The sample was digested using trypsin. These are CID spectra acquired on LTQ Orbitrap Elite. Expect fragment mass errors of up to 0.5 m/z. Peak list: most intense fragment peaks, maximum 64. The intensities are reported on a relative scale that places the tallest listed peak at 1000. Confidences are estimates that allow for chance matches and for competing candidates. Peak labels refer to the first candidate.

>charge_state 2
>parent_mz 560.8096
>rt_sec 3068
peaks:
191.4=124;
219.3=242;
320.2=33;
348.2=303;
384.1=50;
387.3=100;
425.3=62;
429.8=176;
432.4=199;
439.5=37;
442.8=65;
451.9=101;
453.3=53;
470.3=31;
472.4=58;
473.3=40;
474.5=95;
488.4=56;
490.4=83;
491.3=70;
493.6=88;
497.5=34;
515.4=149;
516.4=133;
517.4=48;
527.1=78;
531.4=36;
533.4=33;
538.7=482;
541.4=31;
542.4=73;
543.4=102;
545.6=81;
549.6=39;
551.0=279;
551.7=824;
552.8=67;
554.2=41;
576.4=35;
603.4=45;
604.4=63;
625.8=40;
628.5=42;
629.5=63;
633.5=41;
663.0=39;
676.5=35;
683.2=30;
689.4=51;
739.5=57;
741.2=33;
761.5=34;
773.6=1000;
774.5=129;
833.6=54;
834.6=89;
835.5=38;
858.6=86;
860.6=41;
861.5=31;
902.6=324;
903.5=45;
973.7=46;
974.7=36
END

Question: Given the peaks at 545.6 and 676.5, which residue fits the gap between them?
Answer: Gap: 130.9 | Match: methionine (M) | Residue mass: 131.0

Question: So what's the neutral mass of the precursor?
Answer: Using (m/z − 1.00728) × 2, the mass is 1119.605 Da.

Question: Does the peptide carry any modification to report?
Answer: Nope.

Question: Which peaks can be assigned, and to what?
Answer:
y4+	432.4
y5+ +I	545.6
y6+ +M	676.5
y7+ +P	773.6
y7++	387.3
y8+ +E	902.6
y8++	451.9
y9+ +A	973.7
b2+ +FA	219.3
b3+ +E	348.2
b5+ +PM	576.4
b6+ +I	689.4
a3+	320.2
p-H2O++	551.7
y7+ 13C	774.5

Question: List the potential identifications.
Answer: {"FAEPMITLAK": 0.99}

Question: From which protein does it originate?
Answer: Large ribosomal subunit protein bL17 (rplQ, A0A1E7YTW0), residues 47 to 56.

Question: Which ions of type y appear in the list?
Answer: y4, y5, y6, y7, y8 and y9.

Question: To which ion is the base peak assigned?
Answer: m/z 773.6 represents y7+, namely the last 7 residues (PMITLAK), charge 1+.